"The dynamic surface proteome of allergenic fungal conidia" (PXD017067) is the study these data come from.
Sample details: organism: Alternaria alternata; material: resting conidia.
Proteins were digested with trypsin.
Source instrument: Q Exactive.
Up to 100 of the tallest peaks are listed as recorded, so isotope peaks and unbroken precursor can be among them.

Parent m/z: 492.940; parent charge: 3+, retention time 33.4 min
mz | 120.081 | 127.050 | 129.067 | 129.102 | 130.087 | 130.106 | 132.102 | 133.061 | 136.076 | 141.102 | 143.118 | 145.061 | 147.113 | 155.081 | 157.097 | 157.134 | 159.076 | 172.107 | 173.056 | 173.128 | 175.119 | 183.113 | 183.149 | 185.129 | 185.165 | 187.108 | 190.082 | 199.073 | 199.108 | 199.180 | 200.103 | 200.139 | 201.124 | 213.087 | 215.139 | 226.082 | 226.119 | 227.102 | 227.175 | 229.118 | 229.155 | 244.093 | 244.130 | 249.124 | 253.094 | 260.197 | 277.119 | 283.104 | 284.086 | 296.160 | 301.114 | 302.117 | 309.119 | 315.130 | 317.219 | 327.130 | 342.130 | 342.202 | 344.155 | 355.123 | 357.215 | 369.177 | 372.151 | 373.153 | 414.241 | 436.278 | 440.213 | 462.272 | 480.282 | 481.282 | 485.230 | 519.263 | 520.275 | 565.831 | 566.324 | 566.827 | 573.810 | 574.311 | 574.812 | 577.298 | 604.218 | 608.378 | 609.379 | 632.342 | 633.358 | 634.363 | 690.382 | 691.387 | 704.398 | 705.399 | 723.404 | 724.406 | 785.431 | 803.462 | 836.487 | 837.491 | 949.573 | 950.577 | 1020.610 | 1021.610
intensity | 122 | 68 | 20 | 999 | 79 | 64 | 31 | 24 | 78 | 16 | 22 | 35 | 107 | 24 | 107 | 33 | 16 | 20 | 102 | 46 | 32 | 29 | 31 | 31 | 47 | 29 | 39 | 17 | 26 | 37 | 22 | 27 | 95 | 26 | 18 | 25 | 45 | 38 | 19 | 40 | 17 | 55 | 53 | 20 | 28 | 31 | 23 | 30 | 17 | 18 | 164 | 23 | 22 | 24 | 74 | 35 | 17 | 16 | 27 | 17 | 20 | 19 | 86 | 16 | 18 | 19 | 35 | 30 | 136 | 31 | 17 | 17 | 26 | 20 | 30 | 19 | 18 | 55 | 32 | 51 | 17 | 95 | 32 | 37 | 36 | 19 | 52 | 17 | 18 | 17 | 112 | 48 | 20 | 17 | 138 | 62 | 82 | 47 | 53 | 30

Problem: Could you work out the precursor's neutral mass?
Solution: Mass (neutral) 1475.798 Da, computed as (m/z − 1.00728) × 3.

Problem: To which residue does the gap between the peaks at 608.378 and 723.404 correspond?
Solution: The separation is 115.026, consistent with aspartate (D) at residue mass 115.027.

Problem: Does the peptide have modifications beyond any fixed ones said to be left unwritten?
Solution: No, nothing to report.

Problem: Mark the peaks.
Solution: y1 +K 147.113 | y2 +L 260.197 | y3 +G 317.219 | y4 +Y 480.282 | y5 +K 608.378 | y6 +D 723.404 | y7 +L 836.487 | y8 +L 949.573 | y9 +A 1020.610 | b2 +GV 157.097 | y1-NH3 130.087 | y4-H2O 462.272 | y10-H2O 2+ 565.831 | y10-NH3 2+ 566.324 | a2 129.102 | internal GD-CO 145.061 | internal AL-CO 157.134 | internal QA-CO 172.107 | internal GD 173.056 | internal AL 185.129 | internal LL-CO 199.180 | internal QA 200.103 | internal LD-CO 201.124 | internal LL 227.175 | internal LD 229.118 | internal DQ 244.093 | internal DK 244.130 | internal GDQ 301.114 | internal DQA 315.130 | internal LLD 342.202 | internal LDK 357.215 | internal GDQA 372.151 | internal LDKY 520.275 | imm Y 136.076 | a2 M+1 130.106 | internal GDQ M+1 302.117 | internal GDQA M+1 373.153 | y4 M+1 481.282 | y10-NH3 2+ M+1 566.827 | y5 M+1 609.379 | y6 M+1 724.406 | y7 M+1 837.491 | y8 M+1 950.577 | y9 M+1 1021.610

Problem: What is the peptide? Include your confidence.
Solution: GVGDQALLDKYGLK [almost certain, 99%]

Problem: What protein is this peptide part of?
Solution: Adenosine kinase (AA0117_g4449, A0A177DI48, Alternaria alternata), residues 19 to 32.